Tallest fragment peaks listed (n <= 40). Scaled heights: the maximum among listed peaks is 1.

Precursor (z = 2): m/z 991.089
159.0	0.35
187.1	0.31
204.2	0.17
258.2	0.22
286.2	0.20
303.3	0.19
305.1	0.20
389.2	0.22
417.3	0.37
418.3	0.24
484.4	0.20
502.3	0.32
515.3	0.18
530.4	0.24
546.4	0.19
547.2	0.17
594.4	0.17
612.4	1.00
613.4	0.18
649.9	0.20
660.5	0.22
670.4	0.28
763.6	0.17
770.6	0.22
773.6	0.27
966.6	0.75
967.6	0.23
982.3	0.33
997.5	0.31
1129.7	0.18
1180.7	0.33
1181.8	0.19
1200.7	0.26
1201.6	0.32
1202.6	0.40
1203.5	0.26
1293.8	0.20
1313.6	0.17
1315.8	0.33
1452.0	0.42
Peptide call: [Formyl]-KFLLGTITLPVGTPPITGK (probable, 85%)
Modified residues: formylation on the N-terminus
Chemical formula: C94H157N21O25
Explained intensity: 62%
Bonds covered: 11 of 18
Measured neutral mass: 1980.163 Da
Peak assignments: y2+ = 204.2, y3+ = 305.1, y4+ = 418.3, y5+ = 515.3, y6+ = 612.4, y8+ = 770.6, y10+ = 966.6, y12+ = 1180.7, y13+ = 1293.8, y15+ = 1452.0, b3+ = 417.3, b4+ = 530.4, y6-H2O+ = 594.4, b2-H2O+ = 286.2, b6-H2O+ = 670.4, a3+ = 389.2, a4+ = 502.3, a6+ = 660.5, a7+ or b15-H2O++ = 773.6, p-H2O++ = 982.3, y6+ 13C = 613.4, y10+ 13C = 967.6, y12+ 13C = 1181.8

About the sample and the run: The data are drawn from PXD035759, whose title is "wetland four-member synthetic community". Conditions of this sample: organism: Ruminiclostridium cellulolyticum + Desulfovibrio vulgaris + Methanospirillum hungatei + Methanosaeta concilii; strain: H10 + Hildenborough + JF-1 + GP6; material: cells (quad-culture cell pellet); medium: modified VM medium with 10 g/L cellulose. The protease used was trypsin. How were the spectra acquired? On LTQ Orbitrap Elite, using HCD. Fragment m/z values are accurate only to about 0.5.